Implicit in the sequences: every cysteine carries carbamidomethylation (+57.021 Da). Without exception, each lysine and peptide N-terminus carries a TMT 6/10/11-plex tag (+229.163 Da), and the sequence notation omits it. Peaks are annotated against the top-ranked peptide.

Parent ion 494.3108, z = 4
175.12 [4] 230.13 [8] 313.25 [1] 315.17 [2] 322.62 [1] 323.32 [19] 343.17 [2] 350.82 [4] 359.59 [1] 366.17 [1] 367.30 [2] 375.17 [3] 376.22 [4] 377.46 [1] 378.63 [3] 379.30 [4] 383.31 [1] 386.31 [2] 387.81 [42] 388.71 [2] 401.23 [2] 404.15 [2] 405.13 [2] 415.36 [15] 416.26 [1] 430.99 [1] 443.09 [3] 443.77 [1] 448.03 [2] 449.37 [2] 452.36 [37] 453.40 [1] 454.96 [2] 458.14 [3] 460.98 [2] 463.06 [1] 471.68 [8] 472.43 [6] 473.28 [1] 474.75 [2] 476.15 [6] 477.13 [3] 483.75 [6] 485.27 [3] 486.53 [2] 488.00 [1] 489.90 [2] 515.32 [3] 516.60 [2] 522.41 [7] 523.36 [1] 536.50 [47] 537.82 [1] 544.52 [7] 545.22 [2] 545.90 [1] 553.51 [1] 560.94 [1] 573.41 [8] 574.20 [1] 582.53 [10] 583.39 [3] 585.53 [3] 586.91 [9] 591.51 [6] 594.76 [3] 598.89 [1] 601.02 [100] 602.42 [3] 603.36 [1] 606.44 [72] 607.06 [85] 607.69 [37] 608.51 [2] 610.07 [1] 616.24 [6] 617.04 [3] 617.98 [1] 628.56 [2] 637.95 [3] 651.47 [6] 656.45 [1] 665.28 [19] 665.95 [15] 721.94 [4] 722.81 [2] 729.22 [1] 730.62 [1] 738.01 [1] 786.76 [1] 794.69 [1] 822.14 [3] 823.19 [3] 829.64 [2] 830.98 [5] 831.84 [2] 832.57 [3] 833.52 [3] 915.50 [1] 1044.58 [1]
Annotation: 175.12 is y1, 315.17 is a1, 323.32 is y3(2+), 343.17 is b1, 387.81 is y4(2+), 415.36 is b3(2+), 452.36 is y5(2+), 515.32 is y2-NH3, 536.50 is b5(2+), 573.41 is y7(2+), 601.02 is b6(2+), 637.95 is y8(2+), 665.28 is b7(2+), 721.94 is b8(2+), 829.64 is b3
Leading candidate: IKELEEELKR
How sure: 0.99
Modified residues: only the fixed ones; Cleavages seen: 8 of 9; From protein: C-Jun-amino-terminal kinase-interacting protein 3 (MAPK8IP3, Q9UPT6); Observed mass: 1973.214 Da

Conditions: The material is from Homo sapiens. Sample details: strain: SH-SY5Y; material: cell lysate; extract: streptavidin enrichment of probe-labelled proteins. The proteins had been digested by trypsin. Fragmentation was carried out by CID, with Orbitrap Fusion Lumos as the instrument. MS2 resolution: low (0.5 m/z tolerance).